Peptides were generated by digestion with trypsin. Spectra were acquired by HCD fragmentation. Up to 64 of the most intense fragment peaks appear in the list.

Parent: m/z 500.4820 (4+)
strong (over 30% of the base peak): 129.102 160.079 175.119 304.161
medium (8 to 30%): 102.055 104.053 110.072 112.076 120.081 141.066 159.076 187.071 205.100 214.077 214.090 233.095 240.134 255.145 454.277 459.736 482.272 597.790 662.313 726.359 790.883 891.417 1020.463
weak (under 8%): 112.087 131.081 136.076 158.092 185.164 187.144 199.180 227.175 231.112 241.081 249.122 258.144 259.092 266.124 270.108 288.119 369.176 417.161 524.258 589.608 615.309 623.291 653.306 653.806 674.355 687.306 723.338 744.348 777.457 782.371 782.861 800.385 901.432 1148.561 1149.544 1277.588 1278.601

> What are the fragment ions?
* 304.16 = y2
* 175.12 = y1
* 104.05 = immonium M
* 662.31 = y10^2
* 159.08 = TG internal
* 240.13 = EK-18 internal
* 597.79 = y9^2
* 205.10 = a2
* 187.07 = GE internal
* 726.36 = y11^2
* 790.88 = y12^2
* 141.07 = TG-18 internal
* 459.74 = y7^2
* 102.06 = immonium E
* 233.10 = b2
* 120.08 = immonium F
* 288.12 = TGE internal
* 687.31 = y5-17
* 524.26 = y8^2
* 131.08 = TG-28 internal
* 258.14 = EK internal
* 589.61 = y14^3
* 158.09 = y1-17
* 417.16 = TGEE internal
* 653.81 = y10-18^2+i
* 800.39 = y6-17
* 623.29 = y15^3
* 653.31 = y10-18^2
* 782.37 = y12-17^2
* 270.11 = TGE-18 internal
* 901.43 = y7-17
* 241.08 = EE-18 internal
* 112.09 = immonium R-17
* 259.09 = EE internal

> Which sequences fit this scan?
1) MTGEEKEFETIERDER, very strong

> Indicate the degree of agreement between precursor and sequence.
The theoretical m/z is 500.4823, which gives an error of -0.6 ppm.

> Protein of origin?
Cleavage and polyadenylation specificity factor subunit 1 (cpsf1, A0A0R4IC37, Danio rerio), residues 1058 to 1073; it is shared, with other genes numbering 1.